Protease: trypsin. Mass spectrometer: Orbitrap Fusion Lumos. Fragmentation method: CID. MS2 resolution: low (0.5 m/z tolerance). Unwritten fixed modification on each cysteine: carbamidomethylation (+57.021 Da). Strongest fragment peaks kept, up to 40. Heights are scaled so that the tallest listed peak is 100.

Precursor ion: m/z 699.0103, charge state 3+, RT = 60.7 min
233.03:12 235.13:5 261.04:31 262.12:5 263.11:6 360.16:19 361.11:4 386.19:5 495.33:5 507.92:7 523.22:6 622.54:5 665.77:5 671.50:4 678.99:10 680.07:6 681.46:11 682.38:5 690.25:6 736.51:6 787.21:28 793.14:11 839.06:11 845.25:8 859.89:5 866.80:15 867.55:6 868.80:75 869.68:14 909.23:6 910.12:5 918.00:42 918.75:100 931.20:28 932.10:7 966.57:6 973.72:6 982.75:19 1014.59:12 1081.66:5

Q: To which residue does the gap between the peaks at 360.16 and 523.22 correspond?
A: It works out to 163.06, which fits tyrosine (Y) (residue mass 163.06).

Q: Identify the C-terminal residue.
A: That is lysine (K).

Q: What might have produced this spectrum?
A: MEVYTDLTQPLLDHYEK (0.99)

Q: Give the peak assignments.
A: 233.03: a2, 261.04: b2, 360.16: b3, 361.11: b3 M+1, 507.92: y8^2, 523.22: b4, 622.54: y10^2, 678.99: y11^2, 736.51: y12^2, 787.21: y13^2, 868.80: y14^2, 918.00: y15^2, 982.75: y16^2, 1014.59: y8, 1081.66: b9